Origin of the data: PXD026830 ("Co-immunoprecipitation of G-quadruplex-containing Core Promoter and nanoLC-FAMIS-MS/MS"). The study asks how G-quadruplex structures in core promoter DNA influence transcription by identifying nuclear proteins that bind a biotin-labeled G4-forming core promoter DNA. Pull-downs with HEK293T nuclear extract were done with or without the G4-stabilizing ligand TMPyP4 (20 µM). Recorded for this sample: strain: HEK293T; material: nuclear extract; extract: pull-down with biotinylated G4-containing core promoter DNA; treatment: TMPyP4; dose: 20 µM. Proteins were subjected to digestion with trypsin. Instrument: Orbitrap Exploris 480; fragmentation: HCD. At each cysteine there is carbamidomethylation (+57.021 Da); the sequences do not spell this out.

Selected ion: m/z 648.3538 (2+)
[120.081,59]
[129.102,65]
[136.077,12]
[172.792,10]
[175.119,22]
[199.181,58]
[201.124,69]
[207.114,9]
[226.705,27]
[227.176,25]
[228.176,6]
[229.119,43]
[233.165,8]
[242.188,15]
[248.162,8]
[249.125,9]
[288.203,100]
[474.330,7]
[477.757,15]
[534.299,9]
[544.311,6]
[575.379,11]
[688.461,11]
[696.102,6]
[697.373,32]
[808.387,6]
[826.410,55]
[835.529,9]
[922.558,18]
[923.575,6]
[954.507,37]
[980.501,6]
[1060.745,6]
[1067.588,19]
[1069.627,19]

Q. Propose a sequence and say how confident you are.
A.
- DILKEFFDLR (99%)

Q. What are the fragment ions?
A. 120.081: imm(F), 175.119: y1, 199.181: internal-IL-CO, 201.124: a2, 227.176: internal-IL, 229.119: b2, 242.188: internal-LK, 288.203: y2, 477.757: y7++, 534.299: y8++, 697.373: y5, 826.410: y6, 954.507: y7, 1067.588: y8

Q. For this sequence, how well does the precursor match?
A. The calculated m/z comes out at 648.3533, for an error of +0.7 ppm.